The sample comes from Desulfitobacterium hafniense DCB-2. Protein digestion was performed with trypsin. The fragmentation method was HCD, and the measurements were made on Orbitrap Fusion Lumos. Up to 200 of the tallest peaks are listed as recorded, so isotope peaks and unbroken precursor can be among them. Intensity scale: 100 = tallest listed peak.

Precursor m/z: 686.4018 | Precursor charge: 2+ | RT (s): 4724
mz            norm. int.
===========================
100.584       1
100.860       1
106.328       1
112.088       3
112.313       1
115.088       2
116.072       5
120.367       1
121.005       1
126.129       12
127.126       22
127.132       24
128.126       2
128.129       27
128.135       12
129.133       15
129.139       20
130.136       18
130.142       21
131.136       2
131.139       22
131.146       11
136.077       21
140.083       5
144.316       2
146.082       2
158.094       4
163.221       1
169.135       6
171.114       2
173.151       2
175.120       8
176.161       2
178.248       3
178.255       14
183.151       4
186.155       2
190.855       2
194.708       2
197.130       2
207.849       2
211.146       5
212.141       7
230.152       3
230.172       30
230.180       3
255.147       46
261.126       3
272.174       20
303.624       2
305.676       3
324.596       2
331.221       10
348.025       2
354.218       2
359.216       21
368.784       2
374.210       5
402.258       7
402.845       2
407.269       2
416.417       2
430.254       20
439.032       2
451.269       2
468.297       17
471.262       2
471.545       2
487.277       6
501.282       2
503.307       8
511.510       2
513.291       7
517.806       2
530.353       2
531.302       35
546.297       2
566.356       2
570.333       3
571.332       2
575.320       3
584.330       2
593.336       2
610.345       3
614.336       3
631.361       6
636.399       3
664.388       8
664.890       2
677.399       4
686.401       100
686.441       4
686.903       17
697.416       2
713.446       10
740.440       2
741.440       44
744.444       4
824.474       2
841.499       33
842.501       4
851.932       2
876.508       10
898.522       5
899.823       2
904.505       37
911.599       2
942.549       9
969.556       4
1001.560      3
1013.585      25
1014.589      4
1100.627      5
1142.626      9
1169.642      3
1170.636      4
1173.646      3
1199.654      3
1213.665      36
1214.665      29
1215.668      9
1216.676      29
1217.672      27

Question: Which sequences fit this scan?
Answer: (tmt)-EATPLYPVPR - 0.99

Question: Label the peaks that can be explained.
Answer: {"112.09": "immonium R-NH3", "126.13": "tag reporter", "127.13": "tag reporter", "127.13": "tag reporter", "128.13": "tag reporter", "128.13": "tag reporter", "128.14": "tag reporter", "129.13": "tag reporter", "129.14": "tag reporter", "130.14": "tag reporter", "130.14": "tag reporter", "131.14": "tag reporter", "131.14": "tag reporter", "131.15": "tag reporter", "136.08": "immonium Y", "158.09": "y1-NH3", "169.14": "int. PV-CO", "175.12": "y1", "183.15": "int. PL-CO", "197.13": "int. PV", "211.15": "int. PL", "230.17": "intact tag", "255.15": "y2-NH3", "261.13": "int. YP", "272.17": "y2", "331.22": "a1", "354.22": "y3-NH3", "359.22": "b1", "374.21": "int. PLY", "402.26": "a2", "430.25": "b2", "451.27": "y4-NH3", "468.30": "y4", "471.26": "int. PLYP", "503.31": "a3", "513.29": "b3-H2O", "531.30": "b3", "570.33": "int. PLYPV", "571.33": "int. PLYPV M+1", "610.35": "b4-H2O", "614.34": "y5-NH3", "631.36": "y5", "677.40": "parent-H2O 2+", "686.40": "parent 2+", "686.90": "parent 2+ M+1", "713.45": "a5", "741.44": "b5", "744.44": "y6", "824.47": "y7-NH3", "841.50": "y7", "842.50": "y7 M+1", "876.51": "a6", "904.51": "b6", "942.55": "y8", "1001.56": "b7", "1013.59": "y9", "1014.59": "y9 M+1", "1100.63": "b8"}

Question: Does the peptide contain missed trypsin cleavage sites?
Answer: None present.

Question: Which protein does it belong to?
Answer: Iron-containing alcohol dehydrogenase (Dhaf_2180, B8FSK3), residues 374 to 383.

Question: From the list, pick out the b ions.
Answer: b1, b2, b3, b5, b6, b7 and b8.

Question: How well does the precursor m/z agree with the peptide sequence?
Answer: Theoretical m/z 686.3953; mass error +9.4 ppm.